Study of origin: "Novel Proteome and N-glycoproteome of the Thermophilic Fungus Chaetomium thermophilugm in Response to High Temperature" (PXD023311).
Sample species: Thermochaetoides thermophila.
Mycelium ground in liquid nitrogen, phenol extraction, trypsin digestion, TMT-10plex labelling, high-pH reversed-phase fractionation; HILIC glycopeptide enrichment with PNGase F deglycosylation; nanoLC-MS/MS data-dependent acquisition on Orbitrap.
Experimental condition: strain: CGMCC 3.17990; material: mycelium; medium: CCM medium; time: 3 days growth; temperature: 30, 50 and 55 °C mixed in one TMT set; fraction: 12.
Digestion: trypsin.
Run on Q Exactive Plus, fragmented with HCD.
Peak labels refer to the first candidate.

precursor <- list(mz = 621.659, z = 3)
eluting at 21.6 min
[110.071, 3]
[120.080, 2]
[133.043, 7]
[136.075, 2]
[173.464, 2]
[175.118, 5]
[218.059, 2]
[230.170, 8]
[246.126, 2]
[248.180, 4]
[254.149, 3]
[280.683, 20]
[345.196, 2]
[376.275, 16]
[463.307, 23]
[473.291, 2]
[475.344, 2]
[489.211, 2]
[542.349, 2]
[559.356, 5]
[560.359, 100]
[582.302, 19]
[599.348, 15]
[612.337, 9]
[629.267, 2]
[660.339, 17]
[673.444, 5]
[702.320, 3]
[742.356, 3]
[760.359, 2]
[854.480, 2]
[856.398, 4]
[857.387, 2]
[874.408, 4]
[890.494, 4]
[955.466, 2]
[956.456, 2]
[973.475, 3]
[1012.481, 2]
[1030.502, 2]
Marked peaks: {"y1": 376.28, "y2": 463.31, "y3": 560.36, "y3++": 280.68, "y4": 673.44, "y6": 890.49, "b8": 760.36, "b9": 874.41, "b10": 973.48, "b11": 1030.50, "y3-H2O": 542.35, "b3-H2O": 254.15, "b7-H2O": 629.27, "b8-H2O": 742.36, "b9-H2O": 856.40, "b9-NH3": 857.39, "b10-H2O": 955.47, "b10-NH3": 956.46, "b11-H2O": 1012.48, "internal GC[Carbamidomethyl]": 218.06, "internal TC[Carbamidomethyl]LN": 489.21, "imm. C(cam)": 133.04, "cleaved tag": 230.17}
Peptide: GTLGGTC[Carbamidomethyl]LNVGC[Carbamidomethyl]IPSK[TMT6plex]
P(correct): 0.99
Modified residues: carbamidomethylation on C7, carbamidomethylation on C12 and a TMT 6/10/11-plex tag on K16
Elemental formula: C75[13C]4H136N21[15N]O25S2
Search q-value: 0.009
Protein match: Dihydrolipoamide dehydrogenase (CTHT_0048590, G0SB20)
Order not shown by the fragments: G1-L8